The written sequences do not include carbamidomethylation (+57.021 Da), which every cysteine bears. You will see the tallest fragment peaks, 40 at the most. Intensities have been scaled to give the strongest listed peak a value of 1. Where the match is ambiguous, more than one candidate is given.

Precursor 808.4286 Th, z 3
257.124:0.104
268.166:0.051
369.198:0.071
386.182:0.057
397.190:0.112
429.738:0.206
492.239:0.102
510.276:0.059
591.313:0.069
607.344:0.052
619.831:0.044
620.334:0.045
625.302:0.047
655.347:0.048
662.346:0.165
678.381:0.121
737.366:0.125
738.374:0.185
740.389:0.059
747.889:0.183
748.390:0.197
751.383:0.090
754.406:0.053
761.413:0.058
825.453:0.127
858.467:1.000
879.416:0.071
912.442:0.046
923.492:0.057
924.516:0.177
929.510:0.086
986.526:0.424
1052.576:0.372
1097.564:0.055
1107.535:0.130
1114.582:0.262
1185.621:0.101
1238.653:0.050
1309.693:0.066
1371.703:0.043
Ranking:
* APAPLEVFVQWAQGAPVAVSTER 98%
Molecular formula: C111H171N29O32 | Measured neutral mass: 2422.264 Da
Annotated peaks: 492.239 -> y4, 591.313 -> y5, 662.346 -> y6, 761.413 -> y7, 858.467 -> y8, 429.738 -> y8^2, 929.510 -> y9, 986.526 -> y10, 1114.582 -> y11, 1185.621 -> y12, 1371.703 -> y13, 678.381 -> b7, 825.453 -> b8, 924.516 -> b9, 1052.576 -> b10, 1238.653 -> b11, 1309.693 -> b12, 1097.564 -> y11-NH3, 257.124 -> internal AQG, 268.166 -> internal APV, 386.182 -> internal QWA, 607.344 -> internal PAPLEV

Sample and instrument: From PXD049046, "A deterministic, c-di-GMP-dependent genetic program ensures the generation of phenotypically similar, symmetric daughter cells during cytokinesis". Source species: Myxococcus xanthus. The sample: material: cells; treatment: biotin 100 µM and cephalexin 35 µg/ml; time: 4 h; medium: 1% CTT liquid medium; extract: streptavidin enrichment of biotinylated proteins, on-bead tryptic digest. Peptides were generated by digestion with trypsin. Fragmentation: HCD; instrument: Orbitrap Exploris 480.